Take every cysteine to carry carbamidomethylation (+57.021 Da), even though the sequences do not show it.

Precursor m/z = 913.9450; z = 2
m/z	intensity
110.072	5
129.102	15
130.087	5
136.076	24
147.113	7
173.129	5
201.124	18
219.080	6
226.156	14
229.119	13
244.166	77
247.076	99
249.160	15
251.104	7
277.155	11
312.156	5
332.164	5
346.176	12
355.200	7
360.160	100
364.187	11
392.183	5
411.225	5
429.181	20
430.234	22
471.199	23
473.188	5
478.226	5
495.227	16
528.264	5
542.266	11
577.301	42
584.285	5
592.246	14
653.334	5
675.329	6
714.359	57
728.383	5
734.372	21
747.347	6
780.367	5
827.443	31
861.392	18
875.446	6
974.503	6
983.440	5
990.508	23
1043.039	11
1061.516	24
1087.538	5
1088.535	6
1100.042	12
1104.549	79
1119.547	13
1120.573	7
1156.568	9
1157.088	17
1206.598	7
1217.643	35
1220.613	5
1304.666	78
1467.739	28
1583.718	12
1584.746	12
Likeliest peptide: MDLYSINYLHFGEPK
ID confidence: near certain, 99%
Mods: none
Theoretical neutral mass: 1825.8709 Da
Observed mass: 1825.875 Da
Stretches of unproven order: M1-D2, G12-E13
Annotated peaks: 110.072 -> imm H | 129.102 -> y1-18 | 130.087 -> y1-17 | 136.076 -> imm Y | 147.113 -> y1 | 173.129 -> internal SI-28 | 201.124 -> internal SI | 219.080 -> a2 | 226.156 -> y2-18 | 229.119 -> internal DL | 244.166 -> y2 | 247.076 -> b2 | 249.160 -> internal LY-28 | 251.104 -> internal YS | 277.155 -> internal LY | 332.164 -> a3 | 346.176 -> internal LYS-18 | 355.200 -> y3-18 | 360.160 -> b3 | 364.187 -> internal LYS | 392.183 -> internal DLY | 430.234 -> y4 | 471.199 -> internal HFGE | 577.301 -> y5 | 592.246 -> b5-18 | 714.359 -> y6 | 734.372 -> y12^2+ | 827.443 -> y7 | 990.508 -> y8 | 1104.549 -> y9 | 1217.643 -> y10 | 1304.666 -> y11 | 1467.739 -> y12 | 1583.718 -> b13

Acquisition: The specimen is from Homo sapiens. Fragmentation method: HCD.